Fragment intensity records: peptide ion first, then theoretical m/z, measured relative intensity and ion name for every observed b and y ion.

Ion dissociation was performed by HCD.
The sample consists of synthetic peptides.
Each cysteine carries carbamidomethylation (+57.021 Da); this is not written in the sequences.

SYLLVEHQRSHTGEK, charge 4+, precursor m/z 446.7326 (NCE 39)
147.113|1.000[y1] 251.103|0.297[b2] 276.155|0.185[y2] 286.145|0.078[y5²⁺] 333.177|0.342[y3] 434.225|0.355[y4] 471.741|0.106[y8²⁺] 540.271|0.473[y9²⁺]
571.283|0.136[y5] 604.792|0.270[y10²⁺] 607.320|0.081[b10²⁺] 654.326|0.478[y11²⁺] 658.315|0.068[y6] 710.868|0.207[y12²⁺] 814.417|0.157[y7] 942.475|0.197[y8]
1079.534|0.101[y9]

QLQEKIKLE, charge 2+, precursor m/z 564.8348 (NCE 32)
148.060|1.000[y1] 242.150|0.413[b2] 261.145|0.892[y2] 370.208|0.145[b3] 389.239|0.626[y3] 444.263|0.099[y7²⁺] 491.308|0.261[b8²⁺] 500.806|0.141[y8²⁺]
502.324|0.235[y4] 630.419|0.362[y5] 759.461|0.412[y6] 887.520|0.581[y7] 1000.604|0.123[y8]

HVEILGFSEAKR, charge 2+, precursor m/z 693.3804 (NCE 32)
175.119|0.278[y1] 237.135|0.758[b2] 366.177|0.191[b3] 374.251|0.063[y3] 479.261|0.209[b4] 503.294|0.018[y4] 575.317|0.016[y10²⁺] 590.326|0.082[y5]
592.345|0.115[b5] 624.851|0.059[y11²⁺] 649.367|0.030[b6] 737.394|0.075[y6] 794.416|0.466[y7] 796.435|0.015[b7] 883.467|0.013[b8] 907.500|0.350[y8]
1012.510|0.015[b9] 1020.584|0.250[y9] 1083.547|0.021[b10] 1149.626|1.000[y10] 1211.642|0.035[b11] 1248.695|0.240[y11]